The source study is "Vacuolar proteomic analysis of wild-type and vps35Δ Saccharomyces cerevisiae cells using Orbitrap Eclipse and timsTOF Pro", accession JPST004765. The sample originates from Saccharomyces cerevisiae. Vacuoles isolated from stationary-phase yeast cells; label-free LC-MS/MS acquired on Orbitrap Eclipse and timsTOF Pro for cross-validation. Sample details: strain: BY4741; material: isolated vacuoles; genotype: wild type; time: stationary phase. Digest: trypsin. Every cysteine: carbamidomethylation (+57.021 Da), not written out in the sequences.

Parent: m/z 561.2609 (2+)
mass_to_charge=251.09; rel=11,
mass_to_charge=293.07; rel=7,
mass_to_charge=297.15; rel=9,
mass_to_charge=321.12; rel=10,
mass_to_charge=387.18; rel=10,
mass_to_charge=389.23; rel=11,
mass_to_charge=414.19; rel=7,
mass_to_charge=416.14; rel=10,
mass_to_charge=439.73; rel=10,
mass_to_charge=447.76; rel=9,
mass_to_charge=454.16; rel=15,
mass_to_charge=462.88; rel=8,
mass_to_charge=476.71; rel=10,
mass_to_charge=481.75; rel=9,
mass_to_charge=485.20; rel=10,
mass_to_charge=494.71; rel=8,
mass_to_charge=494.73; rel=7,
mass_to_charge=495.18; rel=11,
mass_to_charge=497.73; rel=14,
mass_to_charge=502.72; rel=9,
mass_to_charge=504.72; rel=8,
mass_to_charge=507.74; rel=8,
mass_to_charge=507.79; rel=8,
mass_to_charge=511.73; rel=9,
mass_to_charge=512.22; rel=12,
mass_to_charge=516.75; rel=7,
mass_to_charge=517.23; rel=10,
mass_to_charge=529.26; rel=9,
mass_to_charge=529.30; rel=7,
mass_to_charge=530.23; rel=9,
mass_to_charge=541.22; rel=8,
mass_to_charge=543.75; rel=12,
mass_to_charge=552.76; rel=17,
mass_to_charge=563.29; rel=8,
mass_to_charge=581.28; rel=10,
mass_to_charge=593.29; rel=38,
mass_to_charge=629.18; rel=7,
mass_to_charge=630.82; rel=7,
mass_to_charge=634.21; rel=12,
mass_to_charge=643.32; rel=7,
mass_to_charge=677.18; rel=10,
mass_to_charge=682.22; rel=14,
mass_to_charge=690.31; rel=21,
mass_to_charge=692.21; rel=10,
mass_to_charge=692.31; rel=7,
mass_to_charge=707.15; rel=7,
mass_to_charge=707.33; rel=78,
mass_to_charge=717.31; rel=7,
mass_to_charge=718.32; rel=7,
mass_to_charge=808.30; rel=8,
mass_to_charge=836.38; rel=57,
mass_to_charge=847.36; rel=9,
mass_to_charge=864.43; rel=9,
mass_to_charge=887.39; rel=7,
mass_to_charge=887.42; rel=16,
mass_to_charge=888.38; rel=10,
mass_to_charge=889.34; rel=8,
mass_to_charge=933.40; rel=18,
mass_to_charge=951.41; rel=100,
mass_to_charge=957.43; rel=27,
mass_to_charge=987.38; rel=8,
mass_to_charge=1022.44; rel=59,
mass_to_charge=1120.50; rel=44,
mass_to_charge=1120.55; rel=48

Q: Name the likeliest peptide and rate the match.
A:
#1 VADENGM[Oxidation]ELK, near certain, 99%

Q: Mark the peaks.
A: 297.15 is y5^2; 389.23 is y3; 502.72 is y9-H2O^2; 511.73 is y9^2; 529.26 is p-CH4SO^2; 529.30 is y5-CH4SO; 552.76 is p-NH3^2; 593.29 is y5; 690.31 is y6-NH3; 707.33 is y6; 836.38 is y7; 933.40 is y8-H2O; 951.41 is y8; 1022.44 is y9

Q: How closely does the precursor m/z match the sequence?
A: Calculated m/z: 561.2608; error: +0.2 ppm.

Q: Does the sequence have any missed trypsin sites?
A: Zero missed sites.